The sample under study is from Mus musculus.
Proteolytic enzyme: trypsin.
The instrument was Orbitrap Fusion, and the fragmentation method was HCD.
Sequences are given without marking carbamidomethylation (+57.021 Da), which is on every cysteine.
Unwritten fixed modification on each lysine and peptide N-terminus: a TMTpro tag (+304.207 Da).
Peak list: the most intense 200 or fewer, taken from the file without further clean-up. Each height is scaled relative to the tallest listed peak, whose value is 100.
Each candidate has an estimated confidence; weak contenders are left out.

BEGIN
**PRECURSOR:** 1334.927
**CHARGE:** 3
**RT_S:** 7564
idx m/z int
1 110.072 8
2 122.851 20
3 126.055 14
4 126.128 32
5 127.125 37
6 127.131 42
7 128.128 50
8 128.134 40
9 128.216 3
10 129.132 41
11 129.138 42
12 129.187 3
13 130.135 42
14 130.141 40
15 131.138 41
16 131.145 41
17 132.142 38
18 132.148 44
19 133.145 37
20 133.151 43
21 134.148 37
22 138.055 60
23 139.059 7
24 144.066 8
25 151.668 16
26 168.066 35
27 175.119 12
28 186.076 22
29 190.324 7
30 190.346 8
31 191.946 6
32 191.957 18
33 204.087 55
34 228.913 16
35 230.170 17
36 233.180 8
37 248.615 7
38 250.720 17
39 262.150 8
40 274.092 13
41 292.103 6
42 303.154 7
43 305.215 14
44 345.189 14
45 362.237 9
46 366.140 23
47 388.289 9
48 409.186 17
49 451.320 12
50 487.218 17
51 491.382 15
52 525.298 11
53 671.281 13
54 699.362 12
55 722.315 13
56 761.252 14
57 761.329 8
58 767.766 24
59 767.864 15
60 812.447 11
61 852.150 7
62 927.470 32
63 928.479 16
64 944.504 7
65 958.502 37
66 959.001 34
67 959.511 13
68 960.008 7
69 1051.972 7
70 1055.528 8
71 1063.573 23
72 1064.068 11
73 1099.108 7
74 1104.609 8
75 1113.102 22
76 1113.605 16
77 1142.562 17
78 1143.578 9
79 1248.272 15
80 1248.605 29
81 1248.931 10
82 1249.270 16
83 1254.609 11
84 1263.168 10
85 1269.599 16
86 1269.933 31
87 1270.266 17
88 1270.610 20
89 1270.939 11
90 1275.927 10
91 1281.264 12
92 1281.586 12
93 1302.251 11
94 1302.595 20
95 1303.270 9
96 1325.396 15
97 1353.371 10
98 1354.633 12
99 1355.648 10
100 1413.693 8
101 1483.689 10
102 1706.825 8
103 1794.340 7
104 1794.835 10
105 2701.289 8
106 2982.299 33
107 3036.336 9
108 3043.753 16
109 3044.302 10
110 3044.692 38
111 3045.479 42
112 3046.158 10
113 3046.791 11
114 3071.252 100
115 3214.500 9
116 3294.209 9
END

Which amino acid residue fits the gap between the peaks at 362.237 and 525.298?
It works out to 163.061, which fits tyrosine (Y) (residue mass 163.063).

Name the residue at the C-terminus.
The residue is arginine (R).

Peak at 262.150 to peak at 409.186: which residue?
Subtraction gives 147.036, which matches the residue mass of methionine (M) with oxidation (147.035).

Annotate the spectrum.
y1 +R 175.119
y2 +S 262.150
y3 +M[Oxidation] 409.186
y5 +FD 671.281
b1 +G 362.237
b2 +Y 525.298
b4 +SS 699.362
b5 +L 812.447
b6 +D 927.470
b7 +Q 1055.528
b8 +S 1142.562
b10 +PD 1354.633
b11 +E 1483.689
b12++ +K 958.502
b14++ +PL 1063.573
b15++ +V 1113.102
y3-CH4SO 345.189
y6-CH4SO 722.315
p-H3PO4+++ 1302.251
tag ion 305.215
reporter ion 126.128
reporter ion 127.125
reporter ion 127.131
reporter ion 128.128
reporter ion 128.134
reporter ion 129.132
reporter ion 129.138
reporter ion 130.135
reporter ion 130.141
reporter ion 131.138
reporter ion 131.145
reporter ion 132.142
reporter ion 132.148
reporter ion 133.145
reporter ion 133.151
reporter ion 134.148
b6 iso1 928.479
b12++ iso1 959.001
b12++ iso2 959.511
b12++ iso3 960.008
b14++ iso1 1064.068
b15++ iso1 1113.605
p-H3PO4+++ iso1 1302.595
b10 iso1 1355.648

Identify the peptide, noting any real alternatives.
GYSSLDQSPDEKPLVALDT[Phospho]DS[Phospho]DDDFDM[Oxidation]SR 0.99

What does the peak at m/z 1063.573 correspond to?
The identity of the m/z 1063.573 peak is b14++: the first 14 residues (GYSSLDQSPDEKPL), charge 2+.

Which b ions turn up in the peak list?
b1, b2, b4, b5, b6, b7, b8, b10, b11, b12, b14 and b15.

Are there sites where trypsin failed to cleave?
None were missed.

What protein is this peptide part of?
Protein FAM219A (Fam219a, Q9D772), residues 67 to 95.